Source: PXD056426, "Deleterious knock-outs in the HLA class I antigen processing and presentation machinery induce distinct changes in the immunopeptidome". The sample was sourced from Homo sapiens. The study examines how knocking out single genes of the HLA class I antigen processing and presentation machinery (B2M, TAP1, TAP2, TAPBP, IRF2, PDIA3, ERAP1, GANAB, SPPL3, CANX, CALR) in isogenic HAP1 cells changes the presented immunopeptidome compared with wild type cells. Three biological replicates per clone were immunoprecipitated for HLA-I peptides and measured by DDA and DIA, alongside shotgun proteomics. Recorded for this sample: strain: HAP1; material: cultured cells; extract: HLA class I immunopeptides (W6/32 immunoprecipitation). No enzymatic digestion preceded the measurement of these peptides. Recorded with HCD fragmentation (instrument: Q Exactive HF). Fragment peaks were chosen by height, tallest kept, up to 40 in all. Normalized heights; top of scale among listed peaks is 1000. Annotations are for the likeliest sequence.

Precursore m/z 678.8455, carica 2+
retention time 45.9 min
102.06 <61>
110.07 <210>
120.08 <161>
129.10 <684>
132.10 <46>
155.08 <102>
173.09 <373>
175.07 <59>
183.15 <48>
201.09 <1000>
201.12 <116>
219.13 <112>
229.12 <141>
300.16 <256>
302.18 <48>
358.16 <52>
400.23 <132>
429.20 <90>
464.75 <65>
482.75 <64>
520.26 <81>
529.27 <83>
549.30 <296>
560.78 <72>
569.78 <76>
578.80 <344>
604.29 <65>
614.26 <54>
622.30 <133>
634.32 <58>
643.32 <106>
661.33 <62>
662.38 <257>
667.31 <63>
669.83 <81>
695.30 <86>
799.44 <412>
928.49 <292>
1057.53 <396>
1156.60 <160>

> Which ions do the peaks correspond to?
132.10,y1+
219.13,y2+
549.30,y5+
662.38,y6+
799.44,y7+
400.23,y7++
928.49,y8+
464.75,y8++
1057.53,y9+
529.27,y9++
1156.60,y10+
578.80,y10++
643.32,y11++
201.09,b2+
300.16,b3+
429.20,b4+
695.30,b6+
482.75,b8++
569.78,b10++
201.12,y2-H2O+
520.26,y9-H2O++
634.32,y11-H2O++
560.78,b10-H2O++
604.29,b11-H2O++
173.09,a2+
667.31,a6+
669.83,p-H2O++
175.07,int(SS)
229.12,int(EV)
358.16,int(EVE)
102.06,imm(E)
110.07,imm(H)

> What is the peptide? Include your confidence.
AEVEEHLRSSSL (0.99)

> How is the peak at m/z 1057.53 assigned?
What appears at m/z 1057.53 is y9+, namely the last 9 residues (EEHLRSSSL), charge 1+.

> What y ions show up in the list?
y1, y2, y5, y6, y7, y8, y9, y10 and y11.

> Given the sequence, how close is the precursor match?
theoretical_mz=678.8413; error=+6.1 ppm.